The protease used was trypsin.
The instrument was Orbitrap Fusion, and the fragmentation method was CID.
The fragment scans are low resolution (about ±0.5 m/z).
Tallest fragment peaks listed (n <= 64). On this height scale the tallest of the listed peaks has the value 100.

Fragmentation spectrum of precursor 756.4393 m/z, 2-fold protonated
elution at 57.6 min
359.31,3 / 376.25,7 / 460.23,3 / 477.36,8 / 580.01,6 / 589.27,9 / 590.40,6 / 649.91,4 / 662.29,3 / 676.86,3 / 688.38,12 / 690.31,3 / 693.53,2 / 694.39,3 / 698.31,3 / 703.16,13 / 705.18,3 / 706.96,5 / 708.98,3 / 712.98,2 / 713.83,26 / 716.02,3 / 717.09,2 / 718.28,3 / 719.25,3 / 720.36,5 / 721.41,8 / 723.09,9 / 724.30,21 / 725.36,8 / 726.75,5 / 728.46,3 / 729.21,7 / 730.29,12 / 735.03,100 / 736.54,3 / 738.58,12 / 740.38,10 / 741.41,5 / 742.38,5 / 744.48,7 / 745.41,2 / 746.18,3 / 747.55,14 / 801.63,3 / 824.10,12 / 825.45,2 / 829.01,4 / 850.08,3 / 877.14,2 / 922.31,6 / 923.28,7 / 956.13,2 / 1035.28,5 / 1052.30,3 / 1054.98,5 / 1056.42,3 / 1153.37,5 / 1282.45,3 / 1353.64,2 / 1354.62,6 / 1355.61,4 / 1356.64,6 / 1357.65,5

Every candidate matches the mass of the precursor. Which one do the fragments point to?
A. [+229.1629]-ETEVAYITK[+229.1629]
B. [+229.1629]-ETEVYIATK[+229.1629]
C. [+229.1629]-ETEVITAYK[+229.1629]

Choice A, [+229.1629]-ETEVAYITK[+229.1629]. Series b and y, matched ions: 13 for A, 11 for B and 10 for C.

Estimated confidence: firm, 99%
Assignments: y1 at 376.25; y2 at 477.36; b3 at 589.27; b4 at 688.38; prec-H2O(2+) at 747.55; b6 at 922.31